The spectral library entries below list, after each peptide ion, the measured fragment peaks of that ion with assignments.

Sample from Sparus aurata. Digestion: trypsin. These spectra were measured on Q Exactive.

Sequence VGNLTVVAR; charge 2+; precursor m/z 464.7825
-----
(69.8699,69)
(70.0660,184)
(72.0815,1000) (immonium V)
(73.6633,79)
(74.1737,79)
(84.0815,90)
(86.0971,252) (immonium L/I)
(86.9895,83)
(87.0560,297) (immonium N)
(87.3562,96)
(91.4773,89)
(110.5605,135)
(112.6602,86)
(129.1025,131) (a2)
(135.7163,88)
(148.8151,92)
(157.0975,168) (b2)
(161.6945,96)
(167.0561,90)
(175.1190,230) (y1)
(179.3764,91)
(180.8735,81)
(196.5529,124)
(228.1340,121) (NL internal)
(271.1395,278) (b3)
(283.0375,112)
(313.9538,94)
(318.0538,83)
(342.8956,86)
(345.2256,138) (y3)
(377.5865,95)
(442.2508,134)
(444.2931,240) (y4)
(545.3421,396) (y5)
(563.3375,113)
(642.2379,97)
(736.2737,106)
(921.5679,109)
-----
Confidence: 0.99